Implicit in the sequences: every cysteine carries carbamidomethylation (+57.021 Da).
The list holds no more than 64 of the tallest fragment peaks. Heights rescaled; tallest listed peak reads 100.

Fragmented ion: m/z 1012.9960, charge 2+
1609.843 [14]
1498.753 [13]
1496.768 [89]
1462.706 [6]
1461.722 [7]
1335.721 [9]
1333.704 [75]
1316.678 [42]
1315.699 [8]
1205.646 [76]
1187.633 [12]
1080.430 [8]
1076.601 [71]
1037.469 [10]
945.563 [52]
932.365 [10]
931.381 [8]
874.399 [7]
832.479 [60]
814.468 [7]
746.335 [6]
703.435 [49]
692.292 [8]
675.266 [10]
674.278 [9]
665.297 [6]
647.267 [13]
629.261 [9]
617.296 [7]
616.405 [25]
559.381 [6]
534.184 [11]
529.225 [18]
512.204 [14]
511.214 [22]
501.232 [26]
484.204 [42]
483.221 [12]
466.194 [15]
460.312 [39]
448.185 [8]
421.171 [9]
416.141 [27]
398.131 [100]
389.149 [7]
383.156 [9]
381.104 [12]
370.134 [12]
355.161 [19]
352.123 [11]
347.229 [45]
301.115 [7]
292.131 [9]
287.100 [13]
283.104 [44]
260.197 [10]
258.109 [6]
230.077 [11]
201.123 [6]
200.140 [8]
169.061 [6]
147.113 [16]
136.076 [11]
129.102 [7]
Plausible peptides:
  EGNDLYQEMIESGVISLK | 99%
Mods: none
Calculated mass: 2023.9772 Da
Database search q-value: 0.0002
Residues the ladder does not order: E1-N3
Assignments: b4-18 398.131, y13 1496.768, y11 1205.646, y12 1333.704, y10 1076.601, y8 832.479, y9 945.563, y7 703.435, y3 347.229, b3-18 283.104, y12-17 1316.678, y4 460.312, b4 416.141, a5 501.232, y6 616.405, b5-18 511.214, b5 529.225, y1 147.113, b5-17 512.204, y14 1609.843, int(GND) 287.100, y11-18 1187.633, imm(Y) 136.076, int(ND) 230.077, b8-17 932.365, y2 260.197, b6-17 675.266, int(YQE) 421.171, int(YQ) 292.131, b6-18 674.278, b6 692.292, b8-18 931.381, b9 1080.430, y12-18 1315.699, y1-18 129.102, int(QEM) 389.149, b3 301.115, y8-18 814.468, b2-18 169.061, int(IS) 201.123, y5 559.381, int(QE) 258.109

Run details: Organisms in this study: Spodoptera frugiperda and Trichoplusia ni. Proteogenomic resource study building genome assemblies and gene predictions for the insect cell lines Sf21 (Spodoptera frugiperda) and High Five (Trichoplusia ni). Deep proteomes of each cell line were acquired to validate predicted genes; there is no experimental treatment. The sample: strain: High Five; material: cells; extract: tryptic peptides, high pH reversed-phase prefractionated; method: MaxQuant Andromeda peak list, HCD FTMS. The sample was digested using trypsin. The software merged each recognised isotope cluster into one peak at charge 1.